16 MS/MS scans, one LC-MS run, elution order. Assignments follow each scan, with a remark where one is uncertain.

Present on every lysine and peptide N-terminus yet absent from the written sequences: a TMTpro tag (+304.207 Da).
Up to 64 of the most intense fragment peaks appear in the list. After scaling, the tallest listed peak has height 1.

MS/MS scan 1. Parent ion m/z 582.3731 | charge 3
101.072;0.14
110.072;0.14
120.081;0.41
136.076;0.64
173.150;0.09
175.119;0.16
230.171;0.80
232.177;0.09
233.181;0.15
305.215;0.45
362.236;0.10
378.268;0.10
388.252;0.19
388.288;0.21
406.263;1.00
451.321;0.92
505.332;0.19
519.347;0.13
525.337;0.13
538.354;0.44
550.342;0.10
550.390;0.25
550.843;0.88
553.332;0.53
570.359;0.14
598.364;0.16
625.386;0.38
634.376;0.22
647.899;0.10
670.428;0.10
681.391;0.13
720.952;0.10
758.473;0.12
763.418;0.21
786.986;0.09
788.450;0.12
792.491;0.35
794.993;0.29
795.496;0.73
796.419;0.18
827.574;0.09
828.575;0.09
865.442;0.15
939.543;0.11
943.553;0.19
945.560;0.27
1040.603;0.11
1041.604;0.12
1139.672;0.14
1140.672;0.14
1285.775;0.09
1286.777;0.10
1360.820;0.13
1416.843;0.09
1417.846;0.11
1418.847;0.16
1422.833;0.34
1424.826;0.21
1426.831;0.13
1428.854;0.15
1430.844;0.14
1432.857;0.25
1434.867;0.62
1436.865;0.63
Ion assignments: cleaved tag at 305.215; a1 at 378.268; b1 at 406.263; y1 at 451.321; b2 at 505.332; y2 at 550.390; b5^2 at 598.364; b3 at 634.376; b6^2 at 647.899; y6^2 at 670.428; b4 at 763.418
Match: TVEEKVK (99%)

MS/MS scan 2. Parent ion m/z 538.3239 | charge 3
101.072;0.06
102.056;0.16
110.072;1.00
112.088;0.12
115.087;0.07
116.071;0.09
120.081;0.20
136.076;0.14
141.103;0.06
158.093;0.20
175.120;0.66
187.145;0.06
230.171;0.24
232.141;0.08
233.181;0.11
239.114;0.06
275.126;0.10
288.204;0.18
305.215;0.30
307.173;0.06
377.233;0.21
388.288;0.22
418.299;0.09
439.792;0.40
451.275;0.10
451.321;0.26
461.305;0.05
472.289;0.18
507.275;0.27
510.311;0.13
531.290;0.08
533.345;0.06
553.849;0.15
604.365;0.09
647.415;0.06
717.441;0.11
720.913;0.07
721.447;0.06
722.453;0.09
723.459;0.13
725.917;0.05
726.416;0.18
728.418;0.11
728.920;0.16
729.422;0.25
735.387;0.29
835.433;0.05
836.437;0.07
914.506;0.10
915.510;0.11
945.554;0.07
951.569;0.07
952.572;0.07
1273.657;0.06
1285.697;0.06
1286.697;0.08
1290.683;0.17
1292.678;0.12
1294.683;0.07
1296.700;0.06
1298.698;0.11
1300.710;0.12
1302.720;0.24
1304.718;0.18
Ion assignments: Imm-R-NH3 at 112.088; y1-NH3 at 158.093; y1 at 175.120; y2 at 232.141; cleaved tag at 305.215; y5^2 at 439.792; b2 at 507.275; y7^2 at 553.849; y3-NH3 at 647.415; b4 at 735.387; b5 at 836.437
Match: SDLDTLKGR (98%)

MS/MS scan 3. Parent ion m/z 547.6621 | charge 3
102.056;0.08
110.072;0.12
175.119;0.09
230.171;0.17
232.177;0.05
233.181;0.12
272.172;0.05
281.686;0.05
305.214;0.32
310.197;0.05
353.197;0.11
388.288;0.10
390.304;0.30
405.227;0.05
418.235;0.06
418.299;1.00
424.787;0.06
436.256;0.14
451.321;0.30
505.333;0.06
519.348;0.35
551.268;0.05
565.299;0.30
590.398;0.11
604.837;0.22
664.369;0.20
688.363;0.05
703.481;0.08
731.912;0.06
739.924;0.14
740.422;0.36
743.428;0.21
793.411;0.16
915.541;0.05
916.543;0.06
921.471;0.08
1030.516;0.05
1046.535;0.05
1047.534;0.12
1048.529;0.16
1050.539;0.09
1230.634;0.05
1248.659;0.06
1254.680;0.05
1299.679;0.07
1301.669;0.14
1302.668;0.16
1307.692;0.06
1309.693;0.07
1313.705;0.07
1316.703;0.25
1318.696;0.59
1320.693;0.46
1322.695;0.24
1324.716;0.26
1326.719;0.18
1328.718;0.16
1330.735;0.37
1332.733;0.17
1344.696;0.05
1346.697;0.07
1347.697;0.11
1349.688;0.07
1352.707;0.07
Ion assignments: Imm-E at 102.056; cleaved tag at 305.214; y4^2 at 424.787; b1 at 436.256; y1 at 451.321; b2 at 565.299; y2-NH3 at 590.398; b3 at 664.369; y3-NH3 at 703.481; b4 at 793.411; b5 at 921.471
Match: MEVEQLRK (90%)

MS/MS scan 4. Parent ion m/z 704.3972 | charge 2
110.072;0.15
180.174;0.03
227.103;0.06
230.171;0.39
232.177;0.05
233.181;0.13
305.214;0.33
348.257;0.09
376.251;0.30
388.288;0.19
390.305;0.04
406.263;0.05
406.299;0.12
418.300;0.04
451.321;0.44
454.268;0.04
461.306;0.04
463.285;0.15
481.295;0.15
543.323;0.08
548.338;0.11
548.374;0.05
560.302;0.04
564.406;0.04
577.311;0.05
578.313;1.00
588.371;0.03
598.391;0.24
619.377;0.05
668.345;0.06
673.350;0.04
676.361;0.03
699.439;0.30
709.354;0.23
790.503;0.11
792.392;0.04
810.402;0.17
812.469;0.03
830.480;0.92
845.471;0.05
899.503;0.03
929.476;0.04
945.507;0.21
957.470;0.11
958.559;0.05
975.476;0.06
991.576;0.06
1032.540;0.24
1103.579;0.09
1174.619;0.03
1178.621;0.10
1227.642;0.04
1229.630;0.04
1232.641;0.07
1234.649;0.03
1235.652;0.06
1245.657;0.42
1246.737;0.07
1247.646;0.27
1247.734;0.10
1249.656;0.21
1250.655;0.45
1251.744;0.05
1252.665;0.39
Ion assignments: cleaved tag at 305.214; a1 at 348.257; b1 at 376.251; y1 at 451.321; b2 at 463.285; b3-H2O at 560.302; b3 at 578.313; y2 at 598.391; y3 at 699.439; b4 at 709.354; b5-H2O at 792.392; b5 at 810.402; y4-H2O at 812.469; y4 at 830.480; a6 at 929.476; y5 at 945.507; b6 at 957.470; y6 at 1032.540
Match: ASDMTFK (99%)
Further peaks fit a co-eluting peptide: IGGSPEIK/2 at m/z 704.94, with y2 at 564.406; b4 at 619.377; y4 at 790.503; b6 at 845.471; b7 at 958.559; y7 at 991.576

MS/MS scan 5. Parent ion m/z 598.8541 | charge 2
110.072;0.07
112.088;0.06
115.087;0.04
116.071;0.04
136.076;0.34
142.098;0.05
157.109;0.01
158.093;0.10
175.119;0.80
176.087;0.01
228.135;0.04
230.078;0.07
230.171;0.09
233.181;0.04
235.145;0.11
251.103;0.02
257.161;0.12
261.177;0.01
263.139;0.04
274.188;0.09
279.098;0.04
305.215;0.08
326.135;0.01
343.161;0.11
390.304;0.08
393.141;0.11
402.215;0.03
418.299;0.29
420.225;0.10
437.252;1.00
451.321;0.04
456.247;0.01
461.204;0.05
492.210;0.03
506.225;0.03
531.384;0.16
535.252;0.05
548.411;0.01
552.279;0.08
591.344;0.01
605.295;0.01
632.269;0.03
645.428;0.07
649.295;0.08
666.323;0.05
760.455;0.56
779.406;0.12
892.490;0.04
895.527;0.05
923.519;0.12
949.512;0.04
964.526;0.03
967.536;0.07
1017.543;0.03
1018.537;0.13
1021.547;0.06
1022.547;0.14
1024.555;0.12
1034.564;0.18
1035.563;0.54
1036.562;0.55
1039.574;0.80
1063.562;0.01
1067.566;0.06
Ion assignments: Imm-R-NH3 at 112.088; Imm-Y at 136.076; y1-H2O at 157.109; y1-NH3 at 158.093; y1 at 175.119; int IN at 228.135; int ND at 230.078; int YV-CO at 235.145; int DY-CO at 251.103; y2-NH3 at 257.161; int YV at 263.139; y2 at 274.188; int DY at 279.098; cleaved tag at 305.215; int IND at 343.161; a1 at 390.304; int NDY at 393.141; b1 at 418.299; y3-NH3 at 420.225; y3 at 437.252; int NDYV at 492.210; int INDY at 506.225; b2 at 531.384; y4-NH3 at 535.252; y4 at 552.279; b3 at 645.428; y5-NH3 at 649.295; y5 at 666.323; b4 at 760.455; y6 at 779.406; a5 at 895.527; b5 at 923.519
Match: LINDYVR (99%)

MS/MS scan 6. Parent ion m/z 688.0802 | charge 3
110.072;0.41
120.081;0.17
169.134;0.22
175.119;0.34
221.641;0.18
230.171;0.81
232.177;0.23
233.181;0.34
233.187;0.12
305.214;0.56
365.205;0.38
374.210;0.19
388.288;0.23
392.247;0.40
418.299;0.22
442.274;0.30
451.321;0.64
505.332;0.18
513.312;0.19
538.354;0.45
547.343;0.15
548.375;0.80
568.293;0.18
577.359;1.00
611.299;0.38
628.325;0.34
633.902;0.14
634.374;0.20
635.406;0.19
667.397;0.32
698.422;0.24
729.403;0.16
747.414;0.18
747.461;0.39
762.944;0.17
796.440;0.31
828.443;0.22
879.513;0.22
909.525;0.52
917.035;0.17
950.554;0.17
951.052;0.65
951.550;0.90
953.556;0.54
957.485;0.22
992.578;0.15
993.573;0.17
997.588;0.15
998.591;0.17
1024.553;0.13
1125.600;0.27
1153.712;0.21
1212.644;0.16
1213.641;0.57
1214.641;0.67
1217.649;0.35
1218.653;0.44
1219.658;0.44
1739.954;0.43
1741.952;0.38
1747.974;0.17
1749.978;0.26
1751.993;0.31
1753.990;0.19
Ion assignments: cleaved tag at 305.214; b1 at 392.247; y1 at 451.321; b2 at 505.332; y2 at 538.354; b5^2 at 577.359; b6^2 at 633.902; y3 at 667.397; b7^2 at 698.422; b8^2 at 762.944; y4 at 796.440; y5 at 909.525; y6 at 1024.553; y7 at 1125.600; b5 at 1153.712
Match: SLKTDIEESK (99%)

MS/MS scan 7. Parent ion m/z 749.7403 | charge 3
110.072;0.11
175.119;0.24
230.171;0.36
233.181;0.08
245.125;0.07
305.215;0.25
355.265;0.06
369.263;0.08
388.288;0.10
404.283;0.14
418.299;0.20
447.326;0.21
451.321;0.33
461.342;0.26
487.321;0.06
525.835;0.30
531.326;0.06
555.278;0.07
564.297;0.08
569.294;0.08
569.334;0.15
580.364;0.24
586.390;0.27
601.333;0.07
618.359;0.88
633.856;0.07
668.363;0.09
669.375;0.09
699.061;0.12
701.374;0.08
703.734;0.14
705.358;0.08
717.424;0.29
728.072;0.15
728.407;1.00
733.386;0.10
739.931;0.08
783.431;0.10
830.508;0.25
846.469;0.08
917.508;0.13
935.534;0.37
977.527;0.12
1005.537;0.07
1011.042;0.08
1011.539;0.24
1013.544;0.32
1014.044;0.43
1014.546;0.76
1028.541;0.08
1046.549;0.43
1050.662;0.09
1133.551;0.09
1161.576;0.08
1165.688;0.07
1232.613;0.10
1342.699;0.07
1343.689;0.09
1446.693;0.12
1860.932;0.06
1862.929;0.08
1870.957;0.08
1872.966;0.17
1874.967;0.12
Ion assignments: y1 at 175.119; y2-NH3 at 245.125; cleaved tag at 305.215; b1^2 at 369.263; y5 at 531.326; b5^2 at 601.333; y6 at 618.359; b7^2 at 701.374; prec-CH4SO^3 at 728.407; y7 at 733.386; y8 at 846.469; y9 at 917.508; y10-H2O at 1028.541; y10 at 1046.549; y11 at 1161.576; y12 at 1232.613; y14-CH4SO at 1446.693
Match: KMM(ox)ADEALDSGLVSR (55%) or KM(ox)MADEALDSGLVSR (40%)

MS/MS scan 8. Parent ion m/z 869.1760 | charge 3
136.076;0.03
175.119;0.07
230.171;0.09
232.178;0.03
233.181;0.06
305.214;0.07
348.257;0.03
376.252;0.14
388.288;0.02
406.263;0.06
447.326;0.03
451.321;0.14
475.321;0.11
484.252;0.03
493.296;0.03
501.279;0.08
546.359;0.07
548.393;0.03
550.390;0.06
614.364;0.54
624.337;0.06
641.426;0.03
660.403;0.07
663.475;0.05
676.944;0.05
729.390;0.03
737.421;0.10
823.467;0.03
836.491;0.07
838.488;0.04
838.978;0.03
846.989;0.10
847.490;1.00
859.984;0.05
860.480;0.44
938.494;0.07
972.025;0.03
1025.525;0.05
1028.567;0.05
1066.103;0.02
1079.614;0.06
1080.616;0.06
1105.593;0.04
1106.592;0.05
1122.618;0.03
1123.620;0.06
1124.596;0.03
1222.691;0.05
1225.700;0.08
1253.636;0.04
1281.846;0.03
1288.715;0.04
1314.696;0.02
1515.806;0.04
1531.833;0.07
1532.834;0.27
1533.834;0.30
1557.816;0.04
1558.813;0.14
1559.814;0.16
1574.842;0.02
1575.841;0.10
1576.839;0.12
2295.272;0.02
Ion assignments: Imm-Y at 136.076; cleaved tag at 305.214; a1 at 348.257; b1 at 376.252; a2 at 447.326; y1 at 451.321; b2 at 475.321; b3 at 546.359; y4^2 at 548.393; y2 at 550.390; y6^2 at 641.426; b4 at 660.403; y3 at 663.475; y7^2 at 676.944; b5 at 823.467; b6 at 938.494; b13^2 at 972.025; b7 at 1025.525; b14^2 at 1028.567; y14^2 at 1066.103; b8-H2O at 1106.592; b8 at 1124.596; b9 at 1253.636; y6 at 1281.846
Match: AVANYDSVEAGEKLVK (99%)

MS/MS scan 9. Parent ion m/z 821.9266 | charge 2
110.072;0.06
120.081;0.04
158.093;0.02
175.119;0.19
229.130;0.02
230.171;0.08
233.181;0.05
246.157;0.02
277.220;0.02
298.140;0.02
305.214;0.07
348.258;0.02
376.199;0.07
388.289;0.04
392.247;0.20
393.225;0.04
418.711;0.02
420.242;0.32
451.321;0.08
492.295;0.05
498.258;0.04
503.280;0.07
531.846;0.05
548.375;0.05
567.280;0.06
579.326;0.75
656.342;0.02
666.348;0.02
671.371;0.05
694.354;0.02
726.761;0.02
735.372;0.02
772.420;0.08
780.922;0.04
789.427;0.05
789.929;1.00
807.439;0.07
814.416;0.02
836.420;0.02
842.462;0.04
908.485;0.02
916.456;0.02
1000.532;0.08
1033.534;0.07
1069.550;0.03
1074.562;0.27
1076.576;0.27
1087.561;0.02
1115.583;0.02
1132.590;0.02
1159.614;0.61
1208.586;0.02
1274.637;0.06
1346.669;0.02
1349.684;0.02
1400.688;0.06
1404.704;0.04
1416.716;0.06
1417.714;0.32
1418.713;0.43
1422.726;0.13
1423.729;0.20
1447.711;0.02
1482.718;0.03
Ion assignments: Imm-F at 120.081; y1-NH3 at 158.093; y1 at 175.119; y2-NH3 at 229.130; y2 at 246.157; cleaved tag at 305.214; y3-NH3 at 376.199; a1 at 392.247; y3 at 393.225; b1 at 420.242; y4 at 492.295; int PATID at 498.258; b2-CH4SO at 503.280; b2 at 567.280; y5 at 579.326; b4-CH4SO at 671.371; y6 at 694.354; b4 at 735.372; b5-CH4SO at 772.420; y7-H2O at 789.427; prec-CH4SO^2 at 789.929; y7 at 807.439; b5 at 836.420; y8 at 908.485; b7-CH4SO at 1000.532; y10 at 1076.576; b8-CH4SO at 1087.561; y11-CH4SO at 1159.614
Match: DM(ox)PATIDSVFAR (99%)

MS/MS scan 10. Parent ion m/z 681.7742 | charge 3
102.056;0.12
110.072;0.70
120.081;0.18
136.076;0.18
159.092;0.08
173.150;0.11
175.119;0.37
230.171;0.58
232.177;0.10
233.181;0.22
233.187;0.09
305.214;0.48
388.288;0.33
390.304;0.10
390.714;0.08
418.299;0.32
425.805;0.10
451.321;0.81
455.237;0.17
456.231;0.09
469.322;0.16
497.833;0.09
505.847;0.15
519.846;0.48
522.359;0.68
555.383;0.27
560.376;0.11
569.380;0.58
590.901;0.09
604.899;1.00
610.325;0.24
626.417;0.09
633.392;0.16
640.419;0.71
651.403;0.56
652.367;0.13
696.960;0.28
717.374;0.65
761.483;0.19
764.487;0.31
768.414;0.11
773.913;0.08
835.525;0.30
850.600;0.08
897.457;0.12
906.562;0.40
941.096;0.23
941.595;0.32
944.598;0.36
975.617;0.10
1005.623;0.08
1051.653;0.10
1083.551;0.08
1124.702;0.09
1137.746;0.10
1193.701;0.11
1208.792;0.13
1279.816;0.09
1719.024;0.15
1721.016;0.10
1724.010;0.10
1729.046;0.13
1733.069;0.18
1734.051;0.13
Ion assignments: Imm-E at 102.056; cleaved tag at 305.214; a1 at 390.304; b1 at 418.299; b2^2 at 425.805; y1 at 451.321; b3^2 at 469.322; b4^2 at 519.846; y2 at 522.359; b5-H2O^2 at 560.376; b5^2 at 569.380; b6^2 at 604.899; y3-H2O at 633.392; b7^2 at 640.419; y3 at 651.403; b8^2 at 696.960; b9^2 at 761.483; y4 at 764.487; y5 at 835.525; b2 at 850.600; y6 at 906.562; y7 at 1005.623; b5 at 1137.746; y9 at 1193.701; b6 at 1208.792; b7 at 1279.816
Match: LKSTVAALEAK (99%)

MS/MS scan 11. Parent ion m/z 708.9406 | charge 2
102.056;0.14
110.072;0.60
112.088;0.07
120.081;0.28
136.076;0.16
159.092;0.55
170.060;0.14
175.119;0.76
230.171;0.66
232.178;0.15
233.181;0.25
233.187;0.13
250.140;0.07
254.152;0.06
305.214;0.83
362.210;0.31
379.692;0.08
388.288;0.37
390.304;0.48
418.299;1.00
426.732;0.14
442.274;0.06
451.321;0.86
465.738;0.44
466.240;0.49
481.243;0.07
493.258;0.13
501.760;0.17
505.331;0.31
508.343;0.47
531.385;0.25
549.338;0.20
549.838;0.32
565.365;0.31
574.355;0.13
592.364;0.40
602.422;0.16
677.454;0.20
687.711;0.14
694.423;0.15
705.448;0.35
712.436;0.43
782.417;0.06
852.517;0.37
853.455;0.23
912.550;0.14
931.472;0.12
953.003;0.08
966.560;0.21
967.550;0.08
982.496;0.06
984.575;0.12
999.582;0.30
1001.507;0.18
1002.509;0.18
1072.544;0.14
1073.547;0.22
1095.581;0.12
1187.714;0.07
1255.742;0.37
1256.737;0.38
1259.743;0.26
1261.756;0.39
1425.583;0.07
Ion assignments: Imm-F at 120.081; cleaved tag at 305.214; a1 at 390.304; b1 at 418.299; y1 at 451.321; b2 at 505.331; y2 at 565.365; b3-H2O at 574.355; b3 at 592.364; a4 at 677.454; y3-H2O at 694.423; b4 at 705.448; y3 at 712.436; b5 at 852.517; y5 at 912.550; b6 at 966.560; y6 at 999.582
Match: LSSLFNK (99%)

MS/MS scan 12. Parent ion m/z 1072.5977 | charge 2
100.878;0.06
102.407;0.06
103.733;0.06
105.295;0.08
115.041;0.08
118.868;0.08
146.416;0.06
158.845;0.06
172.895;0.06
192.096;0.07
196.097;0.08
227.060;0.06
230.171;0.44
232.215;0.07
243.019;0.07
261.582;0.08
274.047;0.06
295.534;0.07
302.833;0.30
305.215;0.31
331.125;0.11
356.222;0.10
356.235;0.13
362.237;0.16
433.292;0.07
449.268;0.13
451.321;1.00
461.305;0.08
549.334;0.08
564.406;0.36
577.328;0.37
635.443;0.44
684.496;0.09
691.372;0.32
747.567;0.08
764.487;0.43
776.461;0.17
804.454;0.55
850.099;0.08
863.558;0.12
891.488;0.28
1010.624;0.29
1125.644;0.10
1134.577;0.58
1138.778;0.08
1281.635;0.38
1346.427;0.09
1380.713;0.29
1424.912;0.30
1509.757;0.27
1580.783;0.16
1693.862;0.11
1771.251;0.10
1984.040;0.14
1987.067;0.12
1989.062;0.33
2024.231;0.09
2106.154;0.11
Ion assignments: cleaved tag at 305.215; int SQD at 331.125; b1 at 362.237; b2 at 449.268; y1 at 451.321; a3 at 549.334; y2 at 564.406; b3 at 577.328; y3 at 635.443; b5 at 691.372; y4 at 764.487; a6 at 776.461; b6 at 804.454; y5 at 863.558; b7 at 891.488; y6 at 1010.624; y7 at 1125.644; b9 at 1134.577; b10 at 1281.635; b11 at 1380.713; b12 at 1509.757; b13 at 1580.783; b14 at 1693.862
Match: GSQGGLSQDFVEALK (99%)

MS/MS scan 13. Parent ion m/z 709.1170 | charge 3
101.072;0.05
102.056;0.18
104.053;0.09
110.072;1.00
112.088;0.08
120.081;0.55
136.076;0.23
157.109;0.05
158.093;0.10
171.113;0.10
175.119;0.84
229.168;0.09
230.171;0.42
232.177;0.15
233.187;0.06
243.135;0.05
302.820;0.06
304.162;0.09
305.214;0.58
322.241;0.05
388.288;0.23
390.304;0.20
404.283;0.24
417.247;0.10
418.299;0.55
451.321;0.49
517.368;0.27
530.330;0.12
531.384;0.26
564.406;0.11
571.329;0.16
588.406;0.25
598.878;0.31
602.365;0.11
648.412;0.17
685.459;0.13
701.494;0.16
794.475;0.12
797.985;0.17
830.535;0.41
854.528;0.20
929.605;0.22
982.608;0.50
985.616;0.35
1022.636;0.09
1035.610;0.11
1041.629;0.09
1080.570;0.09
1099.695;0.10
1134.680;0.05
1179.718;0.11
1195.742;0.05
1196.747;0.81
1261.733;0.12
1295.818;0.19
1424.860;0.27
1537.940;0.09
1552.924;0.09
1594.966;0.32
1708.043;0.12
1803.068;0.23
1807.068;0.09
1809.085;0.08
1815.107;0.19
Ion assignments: Imm-E at 102.056; Imm-H at 110.072; Imm-R-NH3 at 112.088; y1-H2O at 157.109; y1-NH3 at 158.093; int IG at 171.113; y1 at 175.119; int IE at 243.135; y2 at 304.162; cleaved tag at 305.214; a1 at 390.304; y3 at 417.247; b1 at 418.299; y4 at 530.330; b2 at 531.384; b3 at 588.406; y7^2 at 598.878; y8^2 at 648.412; b4 at 701.494; y11^2 at 797.985; b5 at 830.535; y12^2 at 854.528; b6 at 929.605; int PHKLLE at 1022.636; y6 at 1099.695; y7-NH3 at 1179.718; y7 at 1196.747; y8 at 1295.818; y9 at 1424.860; y10 at 1537.940; y11 at 1594.966; y12 at 1708.043
Match: LIGIEVPHKLLER (99%)

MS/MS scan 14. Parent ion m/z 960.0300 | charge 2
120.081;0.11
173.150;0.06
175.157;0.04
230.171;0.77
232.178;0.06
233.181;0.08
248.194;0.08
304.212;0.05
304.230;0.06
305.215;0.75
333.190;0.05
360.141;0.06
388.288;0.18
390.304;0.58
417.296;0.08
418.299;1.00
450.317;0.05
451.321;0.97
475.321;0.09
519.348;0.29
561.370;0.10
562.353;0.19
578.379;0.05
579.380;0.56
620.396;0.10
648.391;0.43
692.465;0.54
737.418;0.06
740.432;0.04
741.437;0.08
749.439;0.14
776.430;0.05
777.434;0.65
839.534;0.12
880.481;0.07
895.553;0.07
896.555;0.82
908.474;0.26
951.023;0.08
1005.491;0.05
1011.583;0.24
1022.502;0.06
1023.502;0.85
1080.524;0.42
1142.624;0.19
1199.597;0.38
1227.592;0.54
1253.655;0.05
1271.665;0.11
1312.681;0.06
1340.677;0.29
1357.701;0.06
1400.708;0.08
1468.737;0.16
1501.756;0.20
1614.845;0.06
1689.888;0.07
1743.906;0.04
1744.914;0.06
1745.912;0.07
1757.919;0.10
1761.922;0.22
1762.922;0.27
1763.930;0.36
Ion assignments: Imm-F at 120.081; cleaved tag at 305.215; int TEE at 360.141; a1 at 390.304; b1 at 418.299; y1 at 451.321; b2 at 519.348; y2-H2O at 561.370; y2-NH3 at 562.353; y2 at 579.380; a3 at 620.396; b3 at 648.391; y3 at 692.465; a4 at 749.439; b4 at 777.434; y4 at 839.534; a5 at 880.481; y5 at 896.555; b5 at 908.474; prec-H2O^2 at 951.023; b6-H2O at 1005.491; y6 at 1011.583; b6 at 1023.502; b7 at 1080.524; y7 at 1142.624; a8 at 1199.597; b8 at 1227.592; y8-H2O at 1253.655; y8 at 1271.665; a9 at 1312.681; b9 at 1340.677; y9 at 1400.708; b10 at 1468.737; y10 at 1501.756
Match: ITEEMDGFLQK (99%)

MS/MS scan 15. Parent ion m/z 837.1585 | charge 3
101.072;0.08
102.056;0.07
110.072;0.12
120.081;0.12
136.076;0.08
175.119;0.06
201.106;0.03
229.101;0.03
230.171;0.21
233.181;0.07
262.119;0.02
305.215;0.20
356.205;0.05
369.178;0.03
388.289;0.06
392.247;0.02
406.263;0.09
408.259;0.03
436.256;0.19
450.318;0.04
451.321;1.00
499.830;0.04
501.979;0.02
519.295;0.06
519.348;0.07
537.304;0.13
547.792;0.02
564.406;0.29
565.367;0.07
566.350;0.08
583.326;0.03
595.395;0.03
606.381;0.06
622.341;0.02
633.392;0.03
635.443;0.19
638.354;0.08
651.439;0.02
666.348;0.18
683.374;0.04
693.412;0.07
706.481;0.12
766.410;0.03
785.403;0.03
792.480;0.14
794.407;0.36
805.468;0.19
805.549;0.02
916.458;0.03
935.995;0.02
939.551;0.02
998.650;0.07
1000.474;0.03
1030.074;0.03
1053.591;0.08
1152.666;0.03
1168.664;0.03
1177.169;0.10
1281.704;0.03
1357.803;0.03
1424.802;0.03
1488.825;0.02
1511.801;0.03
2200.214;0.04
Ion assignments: Imm-E at 102.056; Imm-F at 120.081; cleaved tag at 305.215; b1 at 406.263; y1 at 451.321; y3^2 at 499.830; b2 at 519.348; y2 at 566.350; b3 at 606.381; b4 at 693.412; b5 at 792.480; b6 at 939.551; y3 at 998.650; b13^2 at 1030.074; b7 at 1053.591; b8 at 1152.666; b9 at 1281.704; y6 at 1357.803; b11 at 1511.801
Match: TLSSVFNVEMVKDK (99%)

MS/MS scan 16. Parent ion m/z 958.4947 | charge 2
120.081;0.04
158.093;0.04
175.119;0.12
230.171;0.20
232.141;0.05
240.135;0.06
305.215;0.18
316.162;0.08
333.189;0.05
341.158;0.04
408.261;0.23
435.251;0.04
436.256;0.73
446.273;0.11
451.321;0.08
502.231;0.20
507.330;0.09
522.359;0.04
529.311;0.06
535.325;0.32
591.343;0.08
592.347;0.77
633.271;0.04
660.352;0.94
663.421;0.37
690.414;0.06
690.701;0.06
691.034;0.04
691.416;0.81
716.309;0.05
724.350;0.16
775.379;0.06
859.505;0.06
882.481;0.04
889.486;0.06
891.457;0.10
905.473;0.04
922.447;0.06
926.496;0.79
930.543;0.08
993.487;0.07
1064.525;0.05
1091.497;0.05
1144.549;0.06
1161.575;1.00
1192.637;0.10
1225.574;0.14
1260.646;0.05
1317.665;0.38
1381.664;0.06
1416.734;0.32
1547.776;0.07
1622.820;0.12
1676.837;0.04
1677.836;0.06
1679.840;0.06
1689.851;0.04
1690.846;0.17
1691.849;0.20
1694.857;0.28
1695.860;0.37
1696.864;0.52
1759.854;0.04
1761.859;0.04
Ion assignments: Imm-F at 120.081; y1-NH3 at 158.093; y1 at 175.119; y2 at 232.141; int PAA at 240.135; cleaved tag at 305.215; y3-NH3 at 316.162; y3 at 333.189; a1 at 408.261; b1 at 436.256; y4 at 446.273; int PAAFD at 502.231; a2 at 507.330; b2 at 535.325; b3 at 592.347; y6-CH4SO at 660.352; a4 at 663.421; b4 at 691.416; y6 at 724.350; y7-CH4SO at 775.379; b6 at 859.505; y8-CH4SO at 922.447; prec-CH4SO^2 at 926.496; b7 at 930.543; y9-CH4SO at 993.487; y10-CH4SO at 1064.525; y11-CH4SO at 1161.575; b9 at 1192.637; y11 at 1225.574; y12-CH4SO at 1260.646; y13-CH4SO at 1317.665; y13 at 1381.664; y14-CH4SO at 1416.734
Match: MVGVPAAFDM(ox)MLTGR (60%) or MVGVPAAFDMM(ox)LTGR (40%)

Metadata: Sample organism: Mus musculus. The study examines how protein solubility changes in mouse heart tissue with aging, profiling soluble and insoluble protein fractions. Samples from different ages were labeled with 18-plex TMT, pooled and fractionated, so each run holds all conditions. Experimental condition: material: heart tissue; fraction: 40. The enzyme used for digestion was trypsin. Instrument and fragmentation method: Q Exactive HF, HCD.